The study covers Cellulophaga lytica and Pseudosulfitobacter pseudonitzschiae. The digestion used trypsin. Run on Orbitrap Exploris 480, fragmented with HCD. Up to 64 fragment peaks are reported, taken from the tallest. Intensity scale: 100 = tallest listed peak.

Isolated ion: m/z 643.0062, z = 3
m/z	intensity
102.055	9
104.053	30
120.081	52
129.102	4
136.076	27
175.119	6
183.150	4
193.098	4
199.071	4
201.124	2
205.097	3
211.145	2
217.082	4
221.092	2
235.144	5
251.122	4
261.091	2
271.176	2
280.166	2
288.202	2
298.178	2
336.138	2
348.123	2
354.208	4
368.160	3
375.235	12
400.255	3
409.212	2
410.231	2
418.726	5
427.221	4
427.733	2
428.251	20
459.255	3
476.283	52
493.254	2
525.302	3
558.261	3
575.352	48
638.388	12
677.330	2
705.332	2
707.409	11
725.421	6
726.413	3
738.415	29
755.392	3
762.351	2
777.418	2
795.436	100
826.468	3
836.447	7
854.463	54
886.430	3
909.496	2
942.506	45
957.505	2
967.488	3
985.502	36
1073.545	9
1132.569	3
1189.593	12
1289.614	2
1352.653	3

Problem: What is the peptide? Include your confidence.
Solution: KAEVPLSEMFGYVTSLR (99%)

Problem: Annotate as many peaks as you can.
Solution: y1 = 175.119, y2 = 288.202, y3 = 375.235, y4 = 476.283, y5 = 575.352, y6 = 738.415, y7 = 795.436, y8 = 942.506, y9 = 1073.545, y11 = 1289.614, b4 = 428.251, b5 = 525.302, b6 = 638.388, b7 = 725.421, b8 = 854.463, b8(2+) = 427.733, b9 = 985.502, b9(2+) = 493.254, b10 = 1132.569, b11 = 1189.593, b12 = 1352.653, y2-17 = 271.176, y4-17 = 459.255, b7-18 = 707.409, b7-18(2+) = 354.208, b8-18 = 836.447, b8-18(2+) = 418.726, b9-18 = 967.488, a4 = 400.255, a8 = 826.468, a9 = 957.505, internal PL-28 = 183.150, internal GY-28 = 193.098, internal SE-18 = 199.071, internal LS = 201.124, internal FG = 205.097, internal PL = 211.145, internal SE = 217.082, internal GY = 221.092, internal EM = 261.091, internal PLS-18 = 280.166, internal PLS = 298.178, internal MFG = 336.138, internal SEM = 348.123, internal FGY = 368.160, internal PLSE = 427.221, internal PLSEM = 558.261, internal PLSEMF = 705.332, immonium E = 102.055, immonium M = 104.053, immonium F = 120.081, immonium Y = 136.076

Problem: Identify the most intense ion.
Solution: The peak at m/z 795.436 comes from y7, that is, the last 7 residues (GYVTSLR), charge 1+.